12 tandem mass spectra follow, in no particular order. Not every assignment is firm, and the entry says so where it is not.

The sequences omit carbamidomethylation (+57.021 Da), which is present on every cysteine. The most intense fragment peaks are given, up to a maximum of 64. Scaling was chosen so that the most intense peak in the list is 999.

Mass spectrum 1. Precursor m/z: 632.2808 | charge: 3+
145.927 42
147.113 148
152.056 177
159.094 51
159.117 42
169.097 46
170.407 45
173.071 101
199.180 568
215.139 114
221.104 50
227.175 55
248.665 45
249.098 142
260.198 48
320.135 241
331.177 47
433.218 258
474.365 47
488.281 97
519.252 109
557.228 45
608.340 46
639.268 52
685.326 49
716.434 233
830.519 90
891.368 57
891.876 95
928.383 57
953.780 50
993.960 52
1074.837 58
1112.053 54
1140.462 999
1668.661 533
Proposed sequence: LLDEFHPDYMDESQR 0.90
Theoretical neutral mass: 1893.8203 Da; Precursor error: +0.1 ppm; Observed mass: 1893.821 Da
Ion assignments: a(2) 199.180, b(2) 227.175, y(4) 519.252, y(10)(2+) 639.268, y(14)(2+) 891.368, y(14)(2+) iso1 891.876, y(7) 928.383, y(9) 1140.462, y(13) 1668.661

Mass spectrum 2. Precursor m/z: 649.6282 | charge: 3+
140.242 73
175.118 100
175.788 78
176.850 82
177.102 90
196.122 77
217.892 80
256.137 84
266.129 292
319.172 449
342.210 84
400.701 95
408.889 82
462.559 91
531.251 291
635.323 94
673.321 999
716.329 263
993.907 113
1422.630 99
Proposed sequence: DFGHFYGSSYIAAPDGSR 0.60
Observed mass: 1945.863 Da
Ion assignments: y(1) 175.118, y(5)(2+) 266.129, y(3) 319.172, y(5) 531.251, y(7) 673.321

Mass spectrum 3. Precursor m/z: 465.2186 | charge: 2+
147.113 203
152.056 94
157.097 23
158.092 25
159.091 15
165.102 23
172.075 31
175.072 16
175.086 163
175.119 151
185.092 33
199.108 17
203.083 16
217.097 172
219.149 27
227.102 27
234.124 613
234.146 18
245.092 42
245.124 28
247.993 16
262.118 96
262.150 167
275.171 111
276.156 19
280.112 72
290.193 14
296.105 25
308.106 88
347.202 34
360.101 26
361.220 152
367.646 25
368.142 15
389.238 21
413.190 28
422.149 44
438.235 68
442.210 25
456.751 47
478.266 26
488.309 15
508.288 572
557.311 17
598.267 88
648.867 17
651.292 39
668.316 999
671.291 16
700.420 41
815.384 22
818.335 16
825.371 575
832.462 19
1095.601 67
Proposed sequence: NFCFVSR 0.99
Theoretical neutral mass: 928.4225 Da; Precursor error: +0.1 ppm; Observed mass: 928.423 Da
Ion assignments: y(1)-NH3 158.092, y(1) 175.119, a(2) 234.124, b(2)-NH3 245.092, y(2)-NH3 245.124, b(2) 262.118, y(2) 262.150, int. FC-CO 280.112, int. FC 308.106, y(3) 361.220, b(3) 422.149, y(4) 508.288, y(5)-NH3 651.292, y(5) 668.316, y(6) 815.384

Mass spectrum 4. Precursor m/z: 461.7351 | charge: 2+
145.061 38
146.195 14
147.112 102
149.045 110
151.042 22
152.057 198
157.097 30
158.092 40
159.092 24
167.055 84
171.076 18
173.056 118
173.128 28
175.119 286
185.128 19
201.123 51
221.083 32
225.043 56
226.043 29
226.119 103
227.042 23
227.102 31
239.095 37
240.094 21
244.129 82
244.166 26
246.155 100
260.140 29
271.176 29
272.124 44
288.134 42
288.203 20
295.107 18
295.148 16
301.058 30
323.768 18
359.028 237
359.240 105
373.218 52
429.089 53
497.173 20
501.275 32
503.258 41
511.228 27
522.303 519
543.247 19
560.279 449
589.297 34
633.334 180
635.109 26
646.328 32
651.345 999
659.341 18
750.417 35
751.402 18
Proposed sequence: DGVEYAIR 0.99
Theoretical neutral mass: 921.4556 Da; Precursor error: +0.1 ppm; Observed mass: 921.456 Da
Ion assignments: a(2) 145.061, int. GV 157.097, y(1)-NH3 158.092, b(2) 173.056, y(1) 175.119, int. AI 185.128, a(3) 244.129, y(2)-NH3 271.176, b(3) 272.124, y(2) 288.203, y(3) 359.240, y(4) 522.303, y(5)-H2O 633.334, y(5) 651.345, y(6) 750.417

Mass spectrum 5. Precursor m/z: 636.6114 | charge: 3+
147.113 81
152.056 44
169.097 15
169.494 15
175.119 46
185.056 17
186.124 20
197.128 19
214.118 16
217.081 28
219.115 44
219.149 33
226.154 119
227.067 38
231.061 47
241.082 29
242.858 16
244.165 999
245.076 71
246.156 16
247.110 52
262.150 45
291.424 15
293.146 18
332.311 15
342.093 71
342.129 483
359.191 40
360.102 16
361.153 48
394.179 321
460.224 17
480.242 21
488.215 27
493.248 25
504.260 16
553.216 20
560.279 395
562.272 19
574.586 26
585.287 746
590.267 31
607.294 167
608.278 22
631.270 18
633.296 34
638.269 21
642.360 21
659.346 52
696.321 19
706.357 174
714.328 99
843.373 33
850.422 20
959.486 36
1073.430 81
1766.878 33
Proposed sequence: FVM[Oxidation]VNVEDDEEPEDPK 0.99
Theoretical neutral mass: 1906.8142 Da; Precursor error: -1.0 ppm; Observed mass: 1906.812 Da
Ion assignments: y(1) 147.113, int. VN-CO 186.124, int. VN 214.118, int. ED-CO 217.081, int. VM[Oxidation]-CO 219.115, a(2) 219.149, y(2)-H2O 226.154, int. ED-H2O 227.067, int. DD 231.061, y(2) 244.165, int. ED 245.076, int. VM[Oxidation] 247.110, y(5)(2+) 293.146, int. EDD-H2O 342.093, int. PED 342.129, y(3) 359.191, int. EDD 360.102, int. M[Oxidation]VN 361.153, b(3) 394.179, int. VM[Oxidation]VN 460.224, b(4) 493.248, y(5) 585.287, b(5)-NH3 590.267, b(5) 607.294, b(6)-CH4SO 642.360, y(6)-H2O 696.321, b(6) 706.357, y(6) 714.328, y(7) 843.373, y(9) 1073.430

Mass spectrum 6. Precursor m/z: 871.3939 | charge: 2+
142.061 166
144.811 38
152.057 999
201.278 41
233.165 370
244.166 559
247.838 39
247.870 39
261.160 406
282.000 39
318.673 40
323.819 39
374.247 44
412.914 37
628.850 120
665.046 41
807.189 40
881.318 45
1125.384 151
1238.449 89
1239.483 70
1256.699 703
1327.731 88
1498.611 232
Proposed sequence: LFLEDYDDEKDDPK 0.90
Theoretical neutral mass: 1740.7730 Da; Precursor error: +0.1 ppm; Observed mass: 1740.773 Da
Ion assignments: a(2) 233.165, y(2) 244.166, b(2) 261.160, b(3) 374.247, y(10) 1239.483, b(12) 1498.611

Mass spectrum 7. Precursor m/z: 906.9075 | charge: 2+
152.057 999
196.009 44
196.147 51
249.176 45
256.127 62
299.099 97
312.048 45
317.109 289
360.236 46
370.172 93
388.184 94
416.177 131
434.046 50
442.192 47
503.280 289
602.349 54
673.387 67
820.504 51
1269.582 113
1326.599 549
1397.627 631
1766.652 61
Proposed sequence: GGSDVAGGCDTYAVQIDK 0.90
Theoretical neutral mass: 1811.7996 Da; Precursor error: +0.5 ppm; Observed mass: 1811.800 Da
Ion assignments: b(4)-H2O 299.099, b(4) 317.109, a(5) 388.184, b(5) 416.177, y(4) 503.280, y(5) 602.349, y(6) 673.387, y(11) 1269.582, y(12) 1326.599, y(13) 1397.627

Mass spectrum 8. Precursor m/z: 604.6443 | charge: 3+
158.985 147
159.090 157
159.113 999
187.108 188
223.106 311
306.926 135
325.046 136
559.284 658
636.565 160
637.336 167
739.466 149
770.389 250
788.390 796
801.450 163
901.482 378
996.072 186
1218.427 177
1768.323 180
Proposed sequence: SVVDYALYIGATPNNSK 0.90
Theoretical neutral mass: 1810.9101 Da; Precursor error: +0.5 ppm; Observed mass: 1810.911 Da
Ion assignments: a(2) 159.113, b(2) 187.108, y(4)-NH3(2+) 223.106, y(5) 559.284, y(8)-H2O 770.389, y(8) 788.390, y(9) 901.482

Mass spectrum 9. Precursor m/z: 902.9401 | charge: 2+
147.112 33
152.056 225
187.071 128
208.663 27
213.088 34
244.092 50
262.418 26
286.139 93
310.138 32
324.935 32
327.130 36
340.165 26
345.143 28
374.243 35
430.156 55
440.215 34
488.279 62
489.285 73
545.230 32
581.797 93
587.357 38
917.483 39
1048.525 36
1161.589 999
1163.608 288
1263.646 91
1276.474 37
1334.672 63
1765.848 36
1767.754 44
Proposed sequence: GEIGDATPFNDTVNVQK 0.90
Theoretical neutral mass: 1803.8639 Da; Precursor error: +1.0 ppm; Observed mass: 1803.866 Da
Ion assignments: y(1) 147.112, b(2) 187.071, int. GDA 244.092, int. IGD 286.139, int. GDAT 345.143, y(3) 374.243, y(4) 488.279, y(5) 587.357, y(8) 917.483, y(10) 1161.589

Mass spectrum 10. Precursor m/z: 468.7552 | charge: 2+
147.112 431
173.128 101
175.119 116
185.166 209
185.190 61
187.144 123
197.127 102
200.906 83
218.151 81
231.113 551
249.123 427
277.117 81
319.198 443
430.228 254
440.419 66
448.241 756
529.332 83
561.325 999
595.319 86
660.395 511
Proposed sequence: EFVIETAK 0.99
Theoretical neutral mass: 935.4964 Da; Precursor error: -0.6 ppm; Observed mass: 935.496 Da
Ion assignments: y(1) 147.112, y(2) 218.151, a(2) 249.123, b(2) 277.117, y(3) 319.198, y(4)-H2O 430.228, y(4) 448.241, y(5) 561.325, y(6) 660.395

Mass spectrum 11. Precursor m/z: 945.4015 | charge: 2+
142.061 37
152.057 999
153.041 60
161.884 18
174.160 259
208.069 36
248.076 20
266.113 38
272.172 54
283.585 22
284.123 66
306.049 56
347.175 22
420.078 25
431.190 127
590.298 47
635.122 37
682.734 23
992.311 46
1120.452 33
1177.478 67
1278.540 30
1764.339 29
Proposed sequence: [Acetyl]-ATSFYTGGGEDGDGFNPR 0.90
Theoretical neutral mass: 1888.7864 Da; Precursor error: +1.1 ppm; Observed mass: 1888.788 Da
Ion assignments: y(2) 272.172, b(3)-H2O 284.123, b(4)-H2O 431.190, y(5) 590.298, y(11) 1120.452, y(12) 1177.478, y(13) 1278.540

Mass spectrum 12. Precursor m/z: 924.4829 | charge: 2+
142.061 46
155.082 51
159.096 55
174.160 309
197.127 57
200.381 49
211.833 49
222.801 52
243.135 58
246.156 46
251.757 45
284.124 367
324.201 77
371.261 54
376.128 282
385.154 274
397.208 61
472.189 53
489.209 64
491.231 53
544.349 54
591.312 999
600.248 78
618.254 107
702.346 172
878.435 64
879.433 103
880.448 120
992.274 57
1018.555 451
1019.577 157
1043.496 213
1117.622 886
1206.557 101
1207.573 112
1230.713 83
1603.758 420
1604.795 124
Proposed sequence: ELCSQIVSVIQPFAEK 0.90
Theoretical neutral mass: 1846.9499 Da; Precursor error: +0.7 ppm; Observed mass: 1846.951 Da
Ion assignments: b(2) 243.135, int. CSQ 376.128, b(3)-H2O 385.154, b(4)-H2O 472.189, int. LCSQ 489.209, y(5) 591.312, b(5)-H2O 600.248, b(5) 618.254, y(6)-NH3 702.346, y(9) 1018.555, y(10) 1117.622, y(11) 1230.713

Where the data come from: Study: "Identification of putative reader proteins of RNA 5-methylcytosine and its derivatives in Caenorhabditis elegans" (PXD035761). Sample species: Caenorhabditis elegans. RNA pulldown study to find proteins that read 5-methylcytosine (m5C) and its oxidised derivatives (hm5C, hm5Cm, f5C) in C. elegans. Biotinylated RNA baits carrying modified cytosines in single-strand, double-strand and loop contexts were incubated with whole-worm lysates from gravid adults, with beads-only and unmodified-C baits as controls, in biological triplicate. The peptides result from digestion with trypsin. Spectra from Q Exactive. The peak lists were processed by MaxQuant, which moves fragments of known charge to their 1+ m/z.